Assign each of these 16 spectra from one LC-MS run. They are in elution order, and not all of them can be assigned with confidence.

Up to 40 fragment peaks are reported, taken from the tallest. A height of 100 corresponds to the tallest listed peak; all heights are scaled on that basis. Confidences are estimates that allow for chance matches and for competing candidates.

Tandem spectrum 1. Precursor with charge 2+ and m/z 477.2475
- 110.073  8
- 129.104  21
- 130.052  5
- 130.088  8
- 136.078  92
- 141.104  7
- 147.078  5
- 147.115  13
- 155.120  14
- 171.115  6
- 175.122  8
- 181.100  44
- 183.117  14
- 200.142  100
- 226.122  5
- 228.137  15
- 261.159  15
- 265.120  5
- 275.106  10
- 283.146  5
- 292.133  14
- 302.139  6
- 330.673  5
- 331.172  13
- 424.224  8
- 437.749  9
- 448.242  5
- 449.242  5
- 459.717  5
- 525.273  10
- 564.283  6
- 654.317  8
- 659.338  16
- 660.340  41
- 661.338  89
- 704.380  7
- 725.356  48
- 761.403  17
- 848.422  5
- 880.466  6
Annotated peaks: y1 = 147.115; y2 = 261.159; y3 = 424.224; y4 = 525.273; y5 = 654.317; y6 = 725.356; b2 = 228.137; y1-H2O = 129.104; y1-NH3 = 130.088; a2 = 200.142; int(TY) = 265.120; int(AET) = 302.139; Imm-Y = 136.078
Candidates: {"NIAETYNK selected as M+1": "99%"}
Bond coverage: 6 of 7

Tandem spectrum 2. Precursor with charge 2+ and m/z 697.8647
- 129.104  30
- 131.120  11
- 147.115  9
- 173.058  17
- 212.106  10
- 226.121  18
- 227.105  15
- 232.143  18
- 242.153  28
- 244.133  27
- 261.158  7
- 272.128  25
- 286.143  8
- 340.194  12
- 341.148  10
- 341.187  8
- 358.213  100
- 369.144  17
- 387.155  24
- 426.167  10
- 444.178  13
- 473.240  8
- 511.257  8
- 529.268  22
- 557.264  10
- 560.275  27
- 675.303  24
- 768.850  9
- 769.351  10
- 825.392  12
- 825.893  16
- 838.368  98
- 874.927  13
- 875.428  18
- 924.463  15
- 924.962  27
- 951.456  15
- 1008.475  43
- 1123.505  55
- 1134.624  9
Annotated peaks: y1 = 147.115
Candidates: {"YPQALISGDTGSGK selected as M+1": "40%"}

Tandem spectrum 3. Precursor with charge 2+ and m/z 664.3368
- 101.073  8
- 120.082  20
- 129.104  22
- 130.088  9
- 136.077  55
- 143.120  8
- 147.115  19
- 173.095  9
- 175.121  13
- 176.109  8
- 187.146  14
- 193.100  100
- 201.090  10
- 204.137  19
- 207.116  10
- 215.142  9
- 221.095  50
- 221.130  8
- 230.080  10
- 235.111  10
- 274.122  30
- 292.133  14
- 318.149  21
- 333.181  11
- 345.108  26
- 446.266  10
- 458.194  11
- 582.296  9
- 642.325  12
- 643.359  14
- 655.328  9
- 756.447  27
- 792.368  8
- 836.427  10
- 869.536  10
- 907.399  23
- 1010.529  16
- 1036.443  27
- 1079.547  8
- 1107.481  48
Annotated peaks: y1 = 147.115; y2 = 204.137; y5 = 582.296; y9 = 1010.529; y10 = 1079.547; b3 = 318.149; y1-H2O = 129.104; y1-NH3 = 130.088; a2 = 221.130; prec-H2O++ = 655.328; Imm-Q = 101.073; Imm-F = 120.082; Imm-Y = 136.077
Candidates: {"FTS[Dehydrated]DVTLSYQGK": "20%", "FT[Dehydrated]SDVTLSYQGK": "10%"}

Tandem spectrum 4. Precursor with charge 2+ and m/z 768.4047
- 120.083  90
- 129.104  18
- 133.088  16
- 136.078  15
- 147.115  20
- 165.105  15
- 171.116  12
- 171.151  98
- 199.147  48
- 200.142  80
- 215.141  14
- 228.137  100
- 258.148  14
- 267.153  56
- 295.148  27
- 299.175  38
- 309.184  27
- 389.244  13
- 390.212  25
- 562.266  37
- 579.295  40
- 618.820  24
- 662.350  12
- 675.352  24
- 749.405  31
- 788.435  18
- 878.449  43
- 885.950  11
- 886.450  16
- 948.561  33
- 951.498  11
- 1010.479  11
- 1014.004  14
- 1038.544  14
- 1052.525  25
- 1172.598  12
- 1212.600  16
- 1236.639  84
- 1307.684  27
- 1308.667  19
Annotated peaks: y4 = 390.212; y6 = 562.266; y7 = 675.352; y8 = 788.435; y9 = 951.498; y10 = 1038.544; y12 = 1236.639; y12++ = 618.820; y13 = 1307.684; b2 = 228.137; b3 = 299.175; a2 = 200.142; Imm-Y = 136.078
Candidates: {"NIAPTSYLIGDGTGR selected as M+1": "99%"}
Bond coverage: 8 of 14

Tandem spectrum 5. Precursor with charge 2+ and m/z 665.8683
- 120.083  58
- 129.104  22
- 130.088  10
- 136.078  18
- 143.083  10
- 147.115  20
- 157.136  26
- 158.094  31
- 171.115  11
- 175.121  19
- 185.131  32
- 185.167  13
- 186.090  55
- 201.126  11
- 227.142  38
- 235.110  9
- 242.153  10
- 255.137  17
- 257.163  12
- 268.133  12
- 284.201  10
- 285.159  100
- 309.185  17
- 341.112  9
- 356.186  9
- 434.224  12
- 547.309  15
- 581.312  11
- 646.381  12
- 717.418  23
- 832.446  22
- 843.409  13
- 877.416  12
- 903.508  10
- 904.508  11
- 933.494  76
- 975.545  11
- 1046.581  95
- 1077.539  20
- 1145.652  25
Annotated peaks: y1 = 175.121; y3 = 434.224; y4 = 547.309; y5 = 646.381; y6 = 717.418; y7 = 832.446; y8 = 933.494; y9 = 1046.581; y10 = 1145.652; b2 = 186.090; b3 = 285.159; b3-NH3 = 268.133; a2 = 158.094; a3 = 257.163; int(AV) = 171.115; int(AVI) = 284.201
Candidates: {"NAVITDAVLMQR": "99%"}
Bond coverage: 9 of 11

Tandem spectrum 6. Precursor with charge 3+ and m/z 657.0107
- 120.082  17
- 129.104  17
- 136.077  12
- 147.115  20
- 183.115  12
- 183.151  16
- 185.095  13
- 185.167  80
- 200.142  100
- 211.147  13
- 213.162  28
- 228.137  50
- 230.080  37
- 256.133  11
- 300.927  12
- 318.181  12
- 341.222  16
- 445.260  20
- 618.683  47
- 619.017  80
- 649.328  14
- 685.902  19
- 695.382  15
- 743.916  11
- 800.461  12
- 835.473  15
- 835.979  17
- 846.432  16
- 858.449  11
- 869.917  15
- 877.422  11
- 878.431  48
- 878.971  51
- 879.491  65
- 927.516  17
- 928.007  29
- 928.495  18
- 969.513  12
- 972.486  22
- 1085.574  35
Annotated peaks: no ion series assigned
Candidates: no peptide assigned

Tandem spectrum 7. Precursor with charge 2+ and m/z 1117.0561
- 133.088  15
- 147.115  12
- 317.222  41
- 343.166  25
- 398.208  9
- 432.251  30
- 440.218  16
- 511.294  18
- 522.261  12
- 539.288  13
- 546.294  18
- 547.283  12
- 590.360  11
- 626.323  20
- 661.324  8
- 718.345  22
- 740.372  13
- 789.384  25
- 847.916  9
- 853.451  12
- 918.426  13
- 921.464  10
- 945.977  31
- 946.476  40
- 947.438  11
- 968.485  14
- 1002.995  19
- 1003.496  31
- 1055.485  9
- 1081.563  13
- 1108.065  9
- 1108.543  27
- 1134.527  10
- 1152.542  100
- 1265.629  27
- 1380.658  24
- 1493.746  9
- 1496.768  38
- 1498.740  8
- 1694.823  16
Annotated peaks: y1 = 147.115; y3 = 317.222; y4 = 432.251; y5 = 546.294; y6 = 661.324; y7 = 718.345; y8 = 789.384; y9 = 918.426; y10 = 1055.485; y11 = 1152.542; y12 = 1265.629; y13 = 1380.658; y14 = 1493.746; y16 = 1694.823; y16++ = 847.916; y18++ = 945.977; y19++ = 1002.995; b3 = 343.166; b4 = 440.218; b5 = 539.288; b6 = 626.323; b7 = 740.372; b8 = 853.451; b9 = 968.485; b10 = 1081.563; y11-H2O = 1134.527; b5-NH3 = 522.261; b14-NH3 = 1498.740; a5 = 511.294; prec-NH3++ = 1108.543; int(NPVS) = 398.208; y18++ iso1 = 946.476; y19++ iso1 = 1003.496
Candidates: {"LDNPVSNLDLPHEAGN[Deamidated]NDGLK": "65%", "LDNPVSNLDLPHEAGNN[Deamidated]DGLK": "30%"}

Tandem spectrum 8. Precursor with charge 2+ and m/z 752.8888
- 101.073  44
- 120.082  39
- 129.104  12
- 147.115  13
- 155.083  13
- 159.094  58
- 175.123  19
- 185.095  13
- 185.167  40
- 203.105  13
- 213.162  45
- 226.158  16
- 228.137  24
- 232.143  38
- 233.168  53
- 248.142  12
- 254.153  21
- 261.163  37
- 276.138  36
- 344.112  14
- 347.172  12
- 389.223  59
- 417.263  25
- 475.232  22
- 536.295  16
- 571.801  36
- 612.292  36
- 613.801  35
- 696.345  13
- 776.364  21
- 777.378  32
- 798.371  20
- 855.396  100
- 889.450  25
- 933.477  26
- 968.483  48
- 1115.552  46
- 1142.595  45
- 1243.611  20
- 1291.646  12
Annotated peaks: y1 = 175.123; y4 = 475.232; y5 = 612.292; y6 = 798.371; y7 = 855.396; y8 = 968.483; y9 = 1115.552; y10 = 1243.611; b2 = 261.163; b3 = 389.223; b4 = 536.295; y10-NH3++ = 613.801; a2 = 233.168; int(FQ-CO) = 248.142; int(FQ) = 276.138; Imm-Q = 101.073; Imm-F = 120.082; Imm-W = 159.094
Candidates: {"LFQFLGWHNGER selected as M+1": "99%"}
Bond coverage: 8 of 11

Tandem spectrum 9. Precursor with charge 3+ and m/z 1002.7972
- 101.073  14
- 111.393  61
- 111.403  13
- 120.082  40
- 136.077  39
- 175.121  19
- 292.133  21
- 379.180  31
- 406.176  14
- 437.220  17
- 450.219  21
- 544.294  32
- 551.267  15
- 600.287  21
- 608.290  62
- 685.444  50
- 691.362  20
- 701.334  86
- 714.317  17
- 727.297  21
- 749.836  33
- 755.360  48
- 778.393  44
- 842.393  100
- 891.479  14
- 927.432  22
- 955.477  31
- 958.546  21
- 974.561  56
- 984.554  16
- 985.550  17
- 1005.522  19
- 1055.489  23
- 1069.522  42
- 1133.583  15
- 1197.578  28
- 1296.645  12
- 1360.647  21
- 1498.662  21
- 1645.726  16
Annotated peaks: y1 = 175.121; y3 = 379.180; y4 = 450.219; y5 = 551.267; y6 = 608.290; y7 = 755.360; y8 = 842.393; y9 = 955.477; y10 = 1069.522; y11 = 1197.578; y12 = 1360.647; b4 = 437.220; b5 = 600.287; b6 = 701.334; b8 = 927.432; b9 = 1055.489; b12++ = 714.317; b13 = 1498.662; b13++ = 749.836; b14 = 1645.726; y6-CH4SO = 544.294; y7-CH4SO = 691.362; y8-CH4SO = 778.393; y9-CH4SO = 891.479; y10-CH4SO = 1005.522; y11-CH4SO = 1133.583; y12-CH4SO = 1296.645; int(YQ) = 292.133; int(YQN) = 406.176; int(PEQQED) = 727.297; Imm-Q = 101.073; Imm-F = 120.082; Imm-Y = 136.077
Candidates: {"DLAHYTPEQQEDAFYQNLSFGTAGM[Oxidation]R selected as M+1": "99%"}
Bond coverage: 18 of 25

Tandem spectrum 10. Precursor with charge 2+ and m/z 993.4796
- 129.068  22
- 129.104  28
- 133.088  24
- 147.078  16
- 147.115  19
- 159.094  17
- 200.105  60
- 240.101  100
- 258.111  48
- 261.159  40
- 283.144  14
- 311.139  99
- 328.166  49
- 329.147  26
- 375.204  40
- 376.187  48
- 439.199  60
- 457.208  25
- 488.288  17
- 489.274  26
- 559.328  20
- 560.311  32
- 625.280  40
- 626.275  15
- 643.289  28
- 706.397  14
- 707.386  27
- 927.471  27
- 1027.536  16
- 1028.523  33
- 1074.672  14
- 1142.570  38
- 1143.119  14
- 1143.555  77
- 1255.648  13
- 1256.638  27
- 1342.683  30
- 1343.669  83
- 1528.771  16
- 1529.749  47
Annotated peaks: y1 = 147.115; y2 = 261.159; y3 = 376.187; y4 = 489.274; y5 = 560.311; y6 = 707.386; y8 = 927.471; y9 = 1028.523; y10 = 1143.555; y11 = 1256.638; y12 = 1343.669; y13 = 1529.749; b2 = 258.111; b3 = 329.147; b4 = 457.208; b5 = 643.289; y1-H2O = 129.104; b2-H2O = 240.101; b3-H2O = 311.139; b4-H2O = 439.199; b5-H2O = 625.280; int(QA) = 200.105; int(QAQ) = 328.166; Imm-W = 159.094
Candidates: {"EQAQWSIDTGYFAIN[Deamidated]NK": "90%"}
Bond coverage: 14 of 16

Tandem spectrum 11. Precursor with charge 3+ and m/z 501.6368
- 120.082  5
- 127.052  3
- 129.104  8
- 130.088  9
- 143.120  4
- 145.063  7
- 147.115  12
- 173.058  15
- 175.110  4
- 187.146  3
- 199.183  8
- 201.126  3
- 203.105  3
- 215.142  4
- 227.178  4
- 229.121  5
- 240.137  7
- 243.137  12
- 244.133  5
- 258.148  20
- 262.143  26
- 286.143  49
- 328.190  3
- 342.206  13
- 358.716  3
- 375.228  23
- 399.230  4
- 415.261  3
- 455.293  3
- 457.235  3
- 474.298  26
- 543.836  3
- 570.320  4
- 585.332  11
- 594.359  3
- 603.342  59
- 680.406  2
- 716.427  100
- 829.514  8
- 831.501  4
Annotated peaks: y1 = 147.115; y7 = 831.501; y10++ = 543.836; y11++ = 594.359; b2 = 203.105; y1-H2O = 129.104; y1-NH3 = 130.088; y2-H2O = 258.148; b4-H2O = 399.230; a2 = 175.110
Candidates: {"TTLTAAISK[Carbamidomethyl]VLAEK": "35%"}

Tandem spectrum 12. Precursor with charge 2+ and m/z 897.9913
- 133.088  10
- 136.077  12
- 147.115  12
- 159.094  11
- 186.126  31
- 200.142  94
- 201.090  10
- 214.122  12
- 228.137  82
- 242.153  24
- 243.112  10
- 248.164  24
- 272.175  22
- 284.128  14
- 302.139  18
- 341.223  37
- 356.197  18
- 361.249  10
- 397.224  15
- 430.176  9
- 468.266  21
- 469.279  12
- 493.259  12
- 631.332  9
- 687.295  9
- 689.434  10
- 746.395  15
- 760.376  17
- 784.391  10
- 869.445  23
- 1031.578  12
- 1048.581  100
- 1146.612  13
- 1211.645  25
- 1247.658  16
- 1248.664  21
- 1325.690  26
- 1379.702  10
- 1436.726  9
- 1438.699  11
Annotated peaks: y1 = 147.115; y2 = 248.164; y3 = 361.249; y6 = 689.434; y9 = 1048.581; y10 = 1211.645; y11 = 1325.690; b2 = 228.137; b3 = 341.223; b4 = 469.279; b6 = 746.395; y12-NH3 = 1436.726; a2 = 200.142; int(LQ) = 242.153; int(QN) = 243.112; int(LQN) = 356.197; Imm-Y = 136.077
Candidates: {"NILQNYPFDNTLITK selected as M+1": "99%"}
Bond coverage: 9 of 14 | Organism: Leuconostoc gasicomitatum

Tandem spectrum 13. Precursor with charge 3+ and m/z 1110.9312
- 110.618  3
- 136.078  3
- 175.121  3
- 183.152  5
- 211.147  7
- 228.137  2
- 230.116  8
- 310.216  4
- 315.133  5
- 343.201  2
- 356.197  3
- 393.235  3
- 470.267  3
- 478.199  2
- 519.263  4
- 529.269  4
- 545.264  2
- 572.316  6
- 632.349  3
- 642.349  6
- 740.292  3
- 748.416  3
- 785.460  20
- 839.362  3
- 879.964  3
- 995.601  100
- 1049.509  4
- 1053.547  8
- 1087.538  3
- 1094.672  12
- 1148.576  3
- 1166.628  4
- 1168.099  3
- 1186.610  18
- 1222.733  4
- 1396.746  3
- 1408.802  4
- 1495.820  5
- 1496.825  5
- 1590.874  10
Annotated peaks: y1 = 175.121; y7 = 785.460; y7++ = 393.235; y9 = 995.601; y10 = 1094.672; y11 = 1222.733; y13 = 1408.802; b2 = 230.116; b3 = 343.201; b5 = 529.269; b6 = 642.349; b10 = 1087.538; b11 = 1186.610; b13 = 1396.746; b14 = 1495.820; b14++ = 748.416; int(PL-CO) = 183.152; int(PL) = 211.147; int(QV) = 228.137; int(VPL) = 310.216; int(GEQ) = 315.133; int(YGEQ) = 478.199; int(PLVFD) = 572.316; Imm-Y = 136.078; b14 iso1 = 1496.825
Candidates: {"TQLDAISDKDVPLVFDYGEQVPLPATEIVR selected as M+2": "90%"}
Bond coverage: 14 of 29 | Organism: Leuconostoc gasicomitatum

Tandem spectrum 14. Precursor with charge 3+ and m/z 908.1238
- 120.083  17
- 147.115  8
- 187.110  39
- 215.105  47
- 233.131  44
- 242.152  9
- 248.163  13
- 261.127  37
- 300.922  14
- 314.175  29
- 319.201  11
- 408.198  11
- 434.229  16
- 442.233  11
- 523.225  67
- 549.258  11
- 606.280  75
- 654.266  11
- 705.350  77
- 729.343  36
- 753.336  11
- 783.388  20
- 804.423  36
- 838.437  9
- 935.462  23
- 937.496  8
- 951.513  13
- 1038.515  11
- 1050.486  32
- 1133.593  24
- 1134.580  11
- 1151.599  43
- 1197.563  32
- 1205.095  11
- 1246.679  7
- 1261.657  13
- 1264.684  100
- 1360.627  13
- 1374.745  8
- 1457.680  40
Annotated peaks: y1 = 147.115; y2 = 248.163; y3 = 319.201; y4 = 434.229; y5 = 549.258; y6 = 606.280; y7 = 705.350; y8 = 804.423; y9 = 935.462; y10 = 1050.486; y11 = 1197.563; y12 = 1360.627; y13 = 1457.680; y13++ = 729.343; b2 = 215.105; b3 = 314.175; b7 = 783.388; b10 = 1038.515; b11 = 1151.599; b12 = 1264.684; b11-H2O = 1133.593; b11-NH3 = 1134.580; b12-H2O = 1246.679; a2 = 187.110; int(PY-CO) = 233.131; int(PY) = 261.127; int(PYF) = 408.198; int(PYFD) = 523.225; int(PYFDM) = 654.266; int(PYFDMV) = 753.336; Imm-F = 120.083
Candidates: {"DVVFANHPGTLLPYFDMVVGDDATK selected as M+1": "99%"}
Bond coverage: 18 of 24

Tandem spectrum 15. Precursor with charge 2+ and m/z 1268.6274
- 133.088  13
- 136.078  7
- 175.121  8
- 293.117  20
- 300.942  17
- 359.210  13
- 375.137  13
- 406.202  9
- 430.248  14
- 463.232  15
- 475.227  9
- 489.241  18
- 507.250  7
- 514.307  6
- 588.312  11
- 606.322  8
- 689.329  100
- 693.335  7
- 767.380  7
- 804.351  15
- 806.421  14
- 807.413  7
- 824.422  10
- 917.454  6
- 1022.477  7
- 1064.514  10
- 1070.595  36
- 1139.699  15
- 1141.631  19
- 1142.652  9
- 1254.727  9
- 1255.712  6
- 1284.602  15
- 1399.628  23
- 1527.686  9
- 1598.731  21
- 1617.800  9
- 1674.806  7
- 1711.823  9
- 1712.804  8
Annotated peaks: y1 = 175.121; y4 = 463.232; y6 = 689.329; y7 = 804.351; y9 = 1064.514; y11 = 1284.602; y12 = 1399.628; y13 = 1527.686; y14 = 1598.731; y15 = 1711.823; b2 = 293.117; b3 = 406.202; b4 = 507.250; b5 = 606.322; b7 = 824.422; b4-H2O = 489.241; b5-H2O = 588.312; b7-H2O = 806.421; Imm-Y = 136.078
Candidates: {"YEITVFAIAQN[Deamidated]GYFLDPESSNR selected as M+1": "90%"}
Bond coverage: 14 of 21 | Organism: Leuconostoc gasicomitatum

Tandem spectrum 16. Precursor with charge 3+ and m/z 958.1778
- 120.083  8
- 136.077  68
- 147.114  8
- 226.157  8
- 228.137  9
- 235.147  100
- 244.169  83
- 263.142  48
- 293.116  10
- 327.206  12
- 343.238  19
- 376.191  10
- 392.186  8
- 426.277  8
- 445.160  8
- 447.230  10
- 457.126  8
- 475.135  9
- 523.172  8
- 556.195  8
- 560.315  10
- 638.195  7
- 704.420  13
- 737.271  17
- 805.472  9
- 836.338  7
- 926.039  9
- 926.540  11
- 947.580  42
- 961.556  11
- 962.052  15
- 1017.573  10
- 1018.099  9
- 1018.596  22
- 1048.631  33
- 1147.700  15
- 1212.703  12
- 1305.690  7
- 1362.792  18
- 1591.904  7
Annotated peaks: y1 = 147.114; y2 = 244.169; y3 = 343.238; y9 = 947.580; y10 = 1048.631; y11 = 1147.700; y13 = 1362.792; y17++ = 926.039; y18++ = 961.556; y19++ = 1018.099; b2 = 263.142; b3 = 392.186; b6 = 737.271; b7 = 836.338; y2-H2O = 226.157; a2 = 235.147; int(QV) = 228.137; int(YE) = 293.116; int(FLD) = 376.191; int(DDDV) = 445.160; int(AFLD) = 447.230; int(EDDD) = 475.135; int(YEDD) = 523.172; Imm-F = 120.083; Imm-Y = 136.077; y17++ iso1 = 926.540; y18++ iso1 = 962.052; y19++ iso1 = 1018.596
Candidates: {"VYEDDDVLAFLDISQVTPGHTLVVPK selected as M+2": "99%"}
Bond coverage: 13 of 25

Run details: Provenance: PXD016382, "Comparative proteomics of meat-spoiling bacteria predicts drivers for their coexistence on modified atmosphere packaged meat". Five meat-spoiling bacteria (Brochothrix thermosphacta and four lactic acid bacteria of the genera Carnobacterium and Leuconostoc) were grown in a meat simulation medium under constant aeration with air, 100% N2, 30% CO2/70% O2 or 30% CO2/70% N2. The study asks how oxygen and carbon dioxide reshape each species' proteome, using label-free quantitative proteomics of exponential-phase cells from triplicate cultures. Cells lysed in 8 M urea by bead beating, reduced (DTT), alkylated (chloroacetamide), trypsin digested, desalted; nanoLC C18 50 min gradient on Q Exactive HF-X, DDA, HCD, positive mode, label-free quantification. Sample conditions: material: bacterial cells; medium: meat simulation medium; time: exponential growth phase. Cleaved with trypsin. The instrument was Q Exactive HF-X, and the fragmentation method was HCD.